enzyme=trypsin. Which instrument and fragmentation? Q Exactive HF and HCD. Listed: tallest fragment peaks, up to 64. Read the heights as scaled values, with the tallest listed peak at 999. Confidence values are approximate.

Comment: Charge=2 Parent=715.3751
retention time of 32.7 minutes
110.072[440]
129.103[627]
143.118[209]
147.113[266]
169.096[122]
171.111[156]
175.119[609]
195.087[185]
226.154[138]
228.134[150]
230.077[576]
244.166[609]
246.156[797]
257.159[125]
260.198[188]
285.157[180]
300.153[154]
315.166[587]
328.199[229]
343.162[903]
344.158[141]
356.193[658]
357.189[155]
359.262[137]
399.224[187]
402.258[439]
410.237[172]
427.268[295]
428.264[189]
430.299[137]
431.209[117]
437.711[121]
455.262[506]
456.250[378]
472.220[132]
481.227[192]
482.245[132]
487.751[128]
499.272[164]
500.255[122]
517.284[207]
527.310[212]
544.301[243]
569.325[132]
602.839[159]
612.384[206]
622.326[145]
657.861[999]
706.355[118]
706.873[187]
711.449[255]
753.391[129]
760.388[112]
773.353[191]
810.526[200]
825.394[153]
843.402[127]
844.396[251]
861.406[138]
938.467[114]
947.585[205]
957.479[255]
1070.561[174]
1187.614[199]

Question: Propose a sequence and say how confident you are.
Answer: DGGIILATGDDRAR, confident, 99%

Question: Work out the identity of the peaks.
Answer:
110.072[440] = unknown
129.103[627] = unknown
143.118[209] = int(GI-CO)
147.113[266] = unknown
169.096[122] = unknown
171.111[156] = int(GI)
175.119[609] = y1+
195.087[185] = unknown
226.154[138] = unknown
228.134[150] = int(GGI)
230.077[576] = b3+
244.166[609] = unknown
246.156[797] = y2+
257.159[125] = unknown
260.198[188] = unknown
285.157[180] = unknown
300.153[154] = unknown
315.166[587] = a4+
328.199[229] = unknown
343.162[903] = b4+
344.158[141] = unknown
356.193[658] = unknown
357.189[155] = unknown
359.262[137] = unknown
399.224[187] = unknown
402.258[439] = y3+
410.237[172] = unknown
427.268[295] = unknown
428.264[189] = unknown
430.299[137] = unknown
431.209[117] = y8++
437.711[121] = unknown
455.262[506] = unknown
456.250[378] = b5+
472.220[132] = unknown
481.227[192] = unknown
482.245[132] = unknown
487.751[128] = y9++
499.272[164] = y4-H2O+
500.255[122] = y4-NH3+
517.284[207] = y4+
527.310[212] = unknown
544.301[243] = y10++
569.325[132] = b6+
602.839[159] = unknown
612.384[206] = unknown
622.326[145] = unknown
657.861[999] = y13++
706.355[118] = unknown
706.873[187] = unknown
711.449[255] = unknown
753.391[129] = unknown
760.388[112] = unknown
773.353[191] = y7-NH3+
810.526[200] = unknown
825.394[153] = unknown
843.402[127] = y8-H2O+
844.396[251] = y8-NH3+
861.406[138] = unknown
938.467[114] = unknown
947.585[205] = unknown
957.479[255] = y9-NH3+
1070.561[174] = y10-NH3+
1187.614[199] = unknown

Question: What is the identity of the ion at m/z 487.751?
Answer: The peak at m/z 487.751 is assigned to y9++, which represents the last 9 residues (LATGDDRAR), charge 2+.

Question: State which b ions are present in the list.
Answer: b3, b4, b5 and b6.